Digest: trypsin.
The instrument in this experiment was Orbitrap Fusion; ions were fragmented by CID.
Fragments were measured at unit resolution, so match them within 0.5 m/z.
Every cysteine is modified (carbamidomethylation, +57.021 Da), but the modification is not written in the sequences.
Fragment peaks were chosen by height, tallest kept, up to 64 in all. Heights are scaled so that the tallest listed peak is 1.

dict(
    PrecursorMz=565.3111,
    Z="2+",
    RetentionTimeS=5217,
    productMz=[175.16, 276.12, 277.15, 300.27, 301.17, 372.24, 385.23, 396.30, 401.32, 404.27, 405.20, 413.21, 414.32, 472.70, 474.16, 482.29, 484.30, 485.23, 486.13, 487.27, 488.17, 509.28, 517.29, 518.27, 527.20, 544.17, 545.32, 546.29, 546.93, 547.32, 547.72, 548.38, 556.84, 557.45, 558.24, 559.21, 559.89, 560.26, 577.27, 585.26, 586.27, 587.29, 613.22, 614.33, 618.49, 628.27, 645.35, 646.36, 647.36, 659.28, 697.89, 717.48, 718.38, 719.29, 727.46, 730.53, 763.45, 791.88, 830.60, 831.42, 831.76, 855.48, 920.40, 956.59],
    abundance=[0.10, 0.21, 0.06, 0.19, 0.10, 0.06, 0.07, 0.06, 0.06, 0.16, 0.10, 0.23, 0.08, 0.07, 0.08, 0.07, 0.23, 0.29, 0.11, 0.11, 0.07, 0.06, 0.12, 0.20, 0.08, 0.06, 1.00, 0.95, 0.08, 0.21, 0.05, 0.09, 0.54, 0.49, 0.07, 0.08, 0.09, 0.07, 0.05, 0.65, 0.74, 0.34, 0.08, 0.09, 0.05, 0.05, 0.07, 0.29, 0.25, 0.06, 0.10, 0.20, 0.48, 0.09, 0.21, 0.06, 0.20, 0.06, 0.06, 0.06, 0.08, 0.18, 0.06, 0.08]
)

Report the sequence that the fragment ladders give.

The precursor sits at m/z 565.3111 with charge 2+, so the neutral mass is 1128.608 Da.

The y-ion series, read from the C-terminus, with a start of 19.018 (water plus a proton):
y1 175.16: +156.14 = R
y2 276.12: +100.96 = T
y3 404.27: +128.15 = K/Q
y4 517.29: +113.02 = L/I
y5 646.36: +129.07 = E
y6 717.48: +71.12 = A
y7 830.60: +113.12 = L/I
Gap from the last y ion to MH+: 299.01 = a gap that could be L/I + W

b-ion ladder, read starting at the N-terminus, from a single proton (1.007):
b(n) 300.27: +299.26 = a gap that could be L/I + W
b(n) 413.21: +112.94 = L/I
b(n) 484.30: +71.09 = A
b(n) 613.22: +128.92 = E

Sequence with mass gaps: [gap 299.26]LAEL(K/Q)TR. L is written for L/I.

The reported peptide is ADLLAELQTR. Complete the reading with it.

ADL accounts for the 299.26 gap (calc. 299.148).
The whole peptide comes to 1128.614 Da, against 1128.608 measured.

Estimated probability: 0.99
Fragment assignments:
- y1 +R, 175.16
- y2 +T, 276.12
- y3 +Q, 404.27
- y4 +L, 517.29
- y5 +E, 646.36
- y6 +A, 717.48
- y7 +L, 830.60
- b3 +ADL, 300.27
- b4 +L, 413.21
- b5 +A, 484.30
- b6 +E, 613.22
- y5-18, 628.27
- a4, 385.23
- b4 iso1, 414.32